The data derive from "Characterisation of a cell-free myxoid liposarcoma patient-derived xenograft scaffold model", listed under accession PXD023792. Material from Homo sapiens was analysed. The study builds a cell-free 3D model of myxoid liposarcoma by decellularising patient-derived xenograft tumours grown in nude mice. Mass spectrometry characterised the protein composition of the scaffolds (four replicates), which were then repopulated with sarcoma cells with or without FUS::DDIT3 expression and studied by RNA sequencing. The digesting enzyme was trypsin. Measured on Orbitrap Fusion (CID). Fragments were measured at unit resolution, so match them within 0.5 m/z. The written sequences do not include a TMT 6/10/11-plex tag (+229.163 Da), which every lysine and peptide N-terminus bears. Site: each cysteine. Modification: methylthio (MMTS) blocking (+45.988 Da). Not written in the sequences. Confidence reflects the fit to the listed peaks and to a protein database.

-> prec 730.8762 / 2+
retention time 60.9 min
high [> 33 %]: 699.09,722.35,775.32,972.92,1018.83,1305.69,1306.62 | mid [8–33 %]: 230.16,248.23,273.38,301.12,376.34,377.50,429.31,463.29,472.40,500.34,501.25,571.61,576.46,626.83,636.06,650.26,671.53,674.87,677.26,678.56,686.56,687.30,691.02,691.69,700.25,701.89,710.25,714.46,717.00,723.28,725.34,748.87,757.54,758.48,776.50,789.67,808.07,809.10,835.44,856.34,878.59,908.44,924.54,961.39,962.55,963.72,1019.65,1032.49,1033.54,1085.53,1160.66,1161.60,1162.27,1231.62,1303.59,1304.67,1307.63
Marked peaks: 376.34 = y_1; 463.29 = y_2; 775.32 = y_4; 961.39 = y_5; 1032.49 = y_6; 1160.66 = y_7; 301.12 = b_1; 429.31 = b_2; 500.34 = b_3; 835.44 = b_5; 1085.53 = b_7; 472.40 = a_3 or y_5-H2O^2; 722.35 = precursor-H2O^2; 776.50 = y_4 isotope
Proposed peptide: AQAWCYSK [0.99]
Modifications: only the fixed ones | Molecular formula: C60[13C]8H103N13[15N]2O16S2 | Calculated mass: 1459.7358 Da | Mass error: +1.4 ppm | Bond coverage: 7 of 7 | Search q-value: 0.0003 | From protein: Ras-related protein Rab-7a (RAB7A, P51149) | Residues: 139-146 | Taxon: Homo sapiens | Residues the ladder does not order: none